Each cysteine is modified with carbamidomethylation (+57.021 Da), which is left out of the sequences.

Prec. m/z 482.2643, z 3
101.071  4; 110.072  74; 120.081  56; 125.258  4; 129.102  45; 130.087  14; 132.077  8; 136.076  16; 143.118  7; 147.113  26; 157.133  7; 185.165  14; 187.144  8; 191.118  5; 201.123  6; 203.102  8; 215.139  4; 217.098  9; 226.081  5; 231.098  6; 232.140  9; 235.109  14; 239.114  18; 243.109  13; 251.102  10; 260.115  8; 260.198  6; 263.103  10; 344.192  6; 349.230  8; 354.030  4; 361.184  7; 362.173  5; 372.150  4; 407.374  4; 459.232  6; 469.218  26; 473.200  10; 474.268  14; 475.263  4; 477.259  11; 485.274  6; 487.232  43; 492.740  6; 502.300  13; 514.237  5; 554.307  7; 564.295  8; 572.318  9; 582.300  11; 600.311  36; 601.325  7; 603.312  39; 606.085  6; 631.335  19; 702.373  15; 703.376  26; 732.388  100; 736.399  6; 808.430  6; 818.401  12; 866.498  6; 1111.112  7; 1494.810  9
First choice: HTTFLITENQIK
Certainty: firm
Calculated mass: 1443.7722 Da; Precursor error: -0.8 ppm; Backbone bonds with an ion: 8 of 11; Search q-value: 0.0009; Source protein: Dynein heavy chain at 62B (Dhc62B, Q7KVA7); Taxon: Drosophila melanogaster; Measured neutral mass: 1443.771 Da; Residues the ladder does not order: H1-T2, T3-F4, N9-Q10
Annotated peaks:
101.071  4 [imm Q]; 110.072  74 [imm H]; 120.081  56 [imm F]; 125.258  4 [?]; 129.102  45 [y1-H2O]; 130.087  14 [y1-NH3]; 132.077  8 [?]; 136.076  16 [?]; 143.118  7 [?]; 147.113  26 [y1]; 157.133  7 [?]; 185.165  14 [?]; 187.144  8 [int IT-CO]; 191.118  5 [?]; 201.123  6 [?]; 203.102  8 [int TT]; 215.139  4 [int IT]; 217.098  9 [?]; 226.081  5 [?]; 231.098  6 [int TE]; 232.140  9 [?]; 235.109  14 [b4-H2O++]; 239.114  18 [b2]; 243.109  13 [int NQ]; 251.102  10 [?]; 260.115  8 [?]; 260.198  6 [y2]; 263.103  10 [?]; 344.192  6 [?]; 349.230  8 [?]; 354.030  4 [?]; 361.184  7 [?]; 362.173  5 [?]; 372.150  4 [int ENQ]; 407.374  4 [?]; 459.232  6 [a4]; 469.218  26 [b4-H2O]; 473.200  10 [int TENQ]; 474.268  14 [?]; 475.263  4 [?]; 477.259  11 [?]; 485.274  6 [y4-NH3]; 487.232  43 [b4]; 492.740  6 [?]; 502.300  13 [y4]; 514.237  5 [?]; 554.307  7 [?]; 564.295  8 [?]; 572.318  9 [a5]; 582.300  11 [b5-H2O]; 600.311  36 [b5]; 601.325  7 [?]; 603.312  39 [?]; 606.085  6 [?]; 631.335  19 [y5]; 702.373  15 [?]; 703.376  26 [?]; 732.388  100 [y6]; 736.399  6 [?]; 808.430  6 [?]; 818.401  12 [?]; 866.498  6 [?]; 1111.112  7 [?]; 1494.810  9 [?]

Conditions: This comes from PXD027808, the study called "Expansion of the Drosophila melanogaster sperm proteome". Source organism: Drosophila melanogaster. Conditions of this sample: strain: w1118; material: sperm from seminal vesicles; time: 7 days old; medium: cornmeal medium. Digestion protease: trypsin. Instrument for these spectra: Q Exactive.